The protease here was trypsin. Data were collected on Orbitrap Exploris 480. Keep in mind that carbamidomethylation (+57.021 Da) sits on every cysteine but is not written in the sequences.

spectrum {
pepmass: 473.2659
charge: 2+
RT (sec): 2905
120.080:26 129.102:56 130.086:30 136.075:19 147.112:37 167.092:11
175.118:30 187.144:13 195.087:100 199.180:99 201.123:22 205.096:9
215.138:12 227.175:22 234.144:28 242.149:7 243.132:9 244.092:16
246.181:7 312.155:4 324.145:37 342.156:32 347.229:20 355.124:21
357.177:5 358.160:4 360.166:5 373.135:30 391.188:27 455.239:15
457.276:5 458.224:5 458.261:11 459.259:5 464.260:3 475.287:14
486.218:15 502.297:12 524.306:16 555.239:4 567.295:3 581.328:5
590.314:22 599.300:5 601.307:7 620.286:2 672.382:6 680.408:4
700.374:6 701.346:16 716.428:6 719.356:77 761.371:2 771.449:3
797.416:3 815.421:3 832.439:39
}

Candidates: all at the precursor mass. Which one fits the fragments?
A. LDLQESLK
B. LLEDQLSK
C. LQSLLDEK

B - LLEDQLSK. Number of matched b and y ions: 4 for A, 9 for B and 4 for C.

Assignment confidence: very high, 99%
Interpreted peaks:
* 129.10 = y1-H2O
* 130.09 = y1-NH3
* 147.11 = y1
* 199.18 = a2
* 201.12 = int(LS)
* 215.14 = int(LE-CO)
* 227.18 = b2
* 234.14 = y2
* 242.15 = int(QL)
* 243.13 = int(LE)
* 244.09 = int(DQ)
* 347.23 = y3
* 355.12 = int(EDQ-H2O)
* 357.18 = int(DQL)
* 358.16 = int(LED)
* 373.14 = int(EDQ)
* 457.28 = y4-H2O
* 458.26 = y4-NH3
* 464.26 = precursor-H2O(2+)
* 475.29 = y4
* 486.22 = int(LEDQ)
* 590.31 = y5
* 599.30 = b5
* 701.35 = y6-H2O
* 719.36 = y6
* 815.42 = y7-NH3
* 832.44 = y7